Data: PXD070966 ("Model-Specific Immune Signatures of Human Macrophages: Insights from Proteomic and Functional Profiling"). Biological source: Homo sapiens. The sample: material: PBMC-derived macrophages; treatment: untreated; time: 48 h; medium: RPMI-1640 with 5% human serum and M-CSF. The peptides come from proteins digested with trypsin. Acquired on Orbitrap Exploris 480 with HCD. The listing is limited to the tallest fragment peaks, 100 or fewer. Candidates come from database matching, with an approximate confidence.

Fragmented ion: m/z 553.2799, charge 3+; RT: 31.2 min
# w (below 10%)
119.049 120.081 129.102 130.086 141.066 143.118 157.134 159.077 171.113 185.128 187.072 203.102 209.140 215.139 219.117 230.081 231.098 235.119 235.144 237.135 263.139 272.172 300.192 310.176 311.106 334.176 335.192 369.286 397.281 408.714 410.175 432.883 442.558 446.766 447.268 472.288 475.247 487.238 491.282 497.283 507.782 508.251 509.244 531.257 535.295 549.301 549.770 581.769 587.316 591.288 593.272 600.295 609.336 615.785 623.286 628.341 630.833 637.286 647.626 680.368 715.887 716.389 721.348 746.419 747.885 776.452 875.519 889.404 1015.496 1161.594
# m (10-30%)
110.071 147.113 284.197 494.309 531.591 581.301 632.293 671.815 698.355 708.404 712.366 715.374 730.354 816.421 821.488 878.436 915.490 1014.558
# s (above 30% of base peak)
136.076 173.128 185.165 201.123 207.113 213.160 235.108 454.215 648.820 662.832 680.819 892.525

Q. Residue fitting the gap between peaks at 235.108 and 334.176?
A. Gap of 99.068 observed, consistent with residue mass 99.068 for valine (V).

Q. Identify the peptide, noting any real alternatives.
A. YAVYM[Oxidation]VVTSHGVSTK, 99%

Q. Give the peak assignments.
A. 147.11 (y_1 +K), 335.19 (y_3 +ST), 491.28 (y_5 +GV), 628.34 (y_6 +H), 715.37 (y_7 +S), 816.42 (y_8 +T), 408.71 (y_8^2), 915.49 (y_9 +V), 1014.56 (y_10 +V), 507.78 (y_10^2), 1161.59 (y_11 +M[Oxidation]), 581.30 (y_11^2), 662.83 (y_12^2 +Y), 712.37 (y_13^2 +V), 475.25 (y_13^3), 747.89 (y_14^2 +A), 235.11 (b_2 +YA), 334.18 (b_3 +V), 129.10 (y_1-18), 130.09 (y_1-17), 549.30 (y_11-64^2), 630.83 (y_12-64^2), 680.37 (y_13-64^2), 715.89 (y_14-64^2), 207.11 (a_2), 300.19 (int VVT), 410.18 (int VYM[Oxidation]), 509.24 (int VYM[Oxidation]V), 110.07 (Imm-H), 136.08 (Imm-Y), 716.39 (y_14-64^2 iso1)
Probable second peptide in the scan: LVAIVDPHIK [z=2] - 213.16 (b_2), 284.20 (b_3), 397.28 (b_4), 494.31 (y_4), 609.34 (y_5), 708.40 (y_6), 821.49 (y_7), 892.53 (y_8)